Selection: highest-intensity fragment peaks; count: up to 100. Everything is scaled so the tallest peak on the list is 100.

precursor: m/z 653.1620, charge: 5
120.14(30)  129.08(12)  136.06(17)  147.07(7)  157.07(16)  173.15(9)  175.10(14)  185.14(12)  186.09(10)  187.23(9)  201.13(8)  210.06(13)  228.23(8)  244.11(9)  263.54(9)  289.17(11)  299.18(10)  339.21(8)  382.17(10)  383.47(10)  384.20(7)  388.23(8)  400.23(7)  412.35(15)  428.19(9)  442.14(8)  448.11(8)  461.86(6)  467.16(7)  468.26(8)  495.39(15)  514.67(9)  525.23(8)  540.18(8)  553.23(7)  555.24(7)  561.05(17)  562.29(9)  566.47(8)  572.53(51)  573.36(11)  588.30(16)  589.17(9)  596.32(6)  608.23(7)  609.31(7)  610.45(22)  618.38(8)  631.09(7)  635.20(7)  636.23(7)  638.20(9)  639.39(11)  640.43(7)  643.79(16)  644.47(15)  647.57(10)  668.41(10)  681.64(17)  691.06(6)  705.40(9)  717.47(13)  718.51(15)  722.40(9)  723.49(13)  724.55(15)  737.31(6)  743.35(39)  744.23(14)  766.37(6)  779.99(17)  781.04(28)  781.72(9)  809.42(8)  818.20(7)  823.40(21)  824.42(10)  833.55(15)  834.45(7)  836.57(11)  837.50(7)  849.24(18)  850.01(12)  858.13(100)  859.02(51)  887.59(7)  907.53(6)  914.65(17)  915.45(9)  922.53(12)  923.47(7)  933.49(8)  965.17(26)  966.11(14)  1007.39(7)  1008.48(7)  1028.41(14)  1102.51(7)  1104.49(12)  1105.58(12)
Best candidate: IAGDAPLQGVLGGALTIPCHVHYLRPPPSRR
Estimated confidence: almost certain, 99%
Chemical formula: C146H237N45O38S; Monoisotopic mass: 3260.7717 Da; Mass error: +0.6 ppm; Intensity explained: 25%; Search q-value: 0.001; From protein: Brevican core protein (BCAN, Q96GW7); Position in protein: 39-69; Species: Homo sapiens; Precursor neutral mass: 3260.774 Da; Order not fixed by the main ion series: I1-A2, G3-A5, L7-Q8, G12-L15, P18-R30
Fragment annotation: y(1) = 175.10 | y(14)(2+) = 858.13 | y(15)(2+) = 914.65 | y(16)(2+) = 965.17 | y(20)(3+) = 743.35 | b(2) = 185.14 | b(5) = 428.19 | b(6) = 525.23 | b(8) = 766.37 | b(9) = 823.40 | b(10) = 922.53 | b(4)-H2O = 339.21 | a(2) or y(1)-H2O = 157.07 | imm. Y = 136.06 | b(9) iso1 = 824.42 | b(10) iso1 = 923.47

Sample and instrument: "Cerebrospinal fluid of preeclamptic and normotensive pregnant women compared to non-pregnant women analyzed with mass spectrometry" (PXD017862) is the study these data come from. Species: Homo sapiens. CSF (1 mL) taken before anesthetic administration, centrifuged within one hour, stored at -80 °C; label-free LC-MS/MS on an Orbitrap Fusion Lumos. Sample details: material: cerebrospinal fluid. Proteins were digested with trypsin. Setup: Orbitrap Fusion Lumos, HCD. The fragment scans are low resolution (about ±0.5 m/z).